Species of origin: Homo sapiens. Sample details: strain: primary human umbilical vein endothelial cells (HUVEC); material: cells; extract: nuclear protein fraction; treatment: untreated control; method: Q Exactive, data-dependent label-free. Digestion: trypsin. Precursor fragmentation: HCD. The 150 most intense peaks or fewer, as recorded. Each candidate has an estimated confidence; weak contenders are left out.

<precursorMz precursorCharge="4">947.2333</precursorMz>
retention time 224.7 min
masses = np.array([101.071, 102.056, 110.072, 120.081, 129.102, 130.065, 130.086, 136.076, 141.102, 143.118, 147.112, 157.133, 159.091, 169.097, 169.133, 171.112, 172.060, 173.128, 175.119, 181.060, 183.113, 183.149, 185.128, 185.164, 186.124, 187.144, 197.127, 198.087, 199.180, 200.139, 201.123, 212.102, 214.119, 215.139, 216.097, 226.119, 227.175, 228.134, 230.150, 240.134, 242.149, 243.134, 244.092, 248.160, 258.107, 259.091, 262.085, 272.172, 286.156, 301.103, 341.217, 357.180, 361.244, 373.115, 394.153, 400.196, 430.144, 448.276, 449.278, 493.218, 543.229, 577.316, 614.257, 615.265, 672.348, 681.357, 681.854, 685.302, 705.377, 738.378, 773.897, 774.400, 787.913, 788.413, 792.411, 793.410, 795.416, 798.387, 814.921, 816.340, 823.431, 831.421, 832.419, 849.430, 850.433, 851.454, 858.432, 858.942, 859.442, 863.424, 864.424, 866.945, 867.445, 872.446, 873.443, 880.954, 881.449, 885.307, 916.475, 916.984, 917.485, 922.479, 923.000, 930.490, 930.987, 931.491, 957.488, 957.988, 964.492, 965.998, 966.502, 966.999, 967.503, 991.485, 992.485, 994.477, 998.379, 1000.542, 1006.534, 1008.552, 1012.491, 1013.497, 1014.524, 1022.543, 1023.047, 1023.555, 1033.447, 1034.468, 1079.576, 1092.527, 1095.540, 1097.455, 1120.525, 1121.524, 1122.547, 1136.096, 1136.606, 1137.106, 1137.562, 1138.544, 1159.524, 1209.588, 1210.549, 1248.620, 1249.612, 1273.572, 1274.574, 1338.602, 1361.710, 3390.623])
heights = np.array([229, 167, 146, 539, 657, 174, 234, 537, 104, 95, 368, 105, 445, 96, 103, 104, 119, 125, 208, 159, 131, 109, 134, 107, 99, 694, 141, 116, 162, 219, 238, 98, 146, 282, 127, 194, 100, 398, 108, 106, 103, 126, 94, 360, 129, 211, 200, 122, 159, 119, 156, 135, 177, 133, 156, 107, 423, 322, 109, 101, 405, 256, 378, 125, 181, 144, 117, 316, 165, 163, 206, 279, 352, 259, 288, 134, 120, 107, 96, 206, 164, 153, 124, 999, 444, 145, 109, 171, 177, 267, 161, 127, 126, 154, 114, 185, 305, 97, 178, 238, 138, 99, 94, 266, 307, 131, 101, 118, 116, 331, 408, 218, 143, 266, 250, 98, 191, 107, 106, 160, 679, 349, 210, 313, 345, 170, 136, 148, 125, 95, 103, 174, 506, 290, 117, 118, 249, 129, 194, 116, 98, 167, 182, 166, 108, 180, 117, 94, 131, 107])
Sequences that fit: {"TISFREEQEKLNVWVALLNLENM[+15.9949]YGSQESLTK": "99%"}
Precursor error: +1.6 ppm
Share of listed intensity explained: 68%
Bond coverage: 24 of 31
From protein: Protein RRP5 homolog (PDCD11, Q14690)
Location: 1648-1679
Neutral mass: 3784.904 Da
Order not fixed by the main ion series: T1-I2, S3-E7, L18-N19, L20-E21
Peak labels:
immonium Q 101.071
immonium E 102.056
immonium F 120.081
y1-H2O 129.102
y1-NH3 130.086
immonium Y 136.076
VA-CO internal 143.118
y1 147.112
AL-CO internal 157.133
immonium W 159.091
VA internal 171.112
IS-CO internal 173.128
IS-H2O internal 183.113
AL internal 185.128
NV-CO internal 186.124
a2 187.144
b2-H2O 197.127
SQ-H2O internal 198.087
LL-CO internal 199.180
LN-CO internal 200.139
IS internal 201.123
NV internal 214.119
b2 215.139
SQ internal 216.097
LL internal 227.175
LN internal 228.134
y2-H2O 230.150
LE internal 243.134
EN internal 244.092
y2 248.160
EQ internal 258.107
EE internal 259.091
NM[+15.9949] internal 262.085
VW internal 286.156
LLN internal 341.217
y3 361.244
NVW internal 400.196
y4 448.276
y4 13C 449.278
y5 577.316
b11-H2O++ 672.348
b11++ 681.357
b11++ 13C 681.854
y6 705.377
b12++ 738.378
y7-H2O 774.400
b13++ 787.913
b13++ 13C 788.413
y7 792.411
y7 13C 793.410
y8-H2O 831.421
y8-H2O 13C 832.419
y8 849.430
y8 13C 850.433
b7 863.424
b7 13C 864.424
b14-NH3++ 872.446
b14++ 880.954
b14++ 13C 881.449
b15++ 930.490
b15++ 13C 930.987
b15++ 13C2 931.491
b16-NH3++ 957.488
b16-NH3++ 13C 957.988
b16++ 965.998
b16++ 13C 966.502
b16++ 13C2 966.999
b16++ 13C3 967.503
b8 991.485
b8 13C 992.485
y9-H2O 994.477
y9 1012.491
y9 13C 1013.497
b17++ 1022.543
b17++ 13C 1023.047
b17++ 13C2 1023.555
a9 1092.527
b9 1120.525
b9 13C 1121.524
b19++ 1136.096
b19++ 13C 1136.606
b19++ 13C2 1137.106
y10 1159.524
b10 1248.620
y11 1273.572
y11 13C 1274.574
b11 1361.710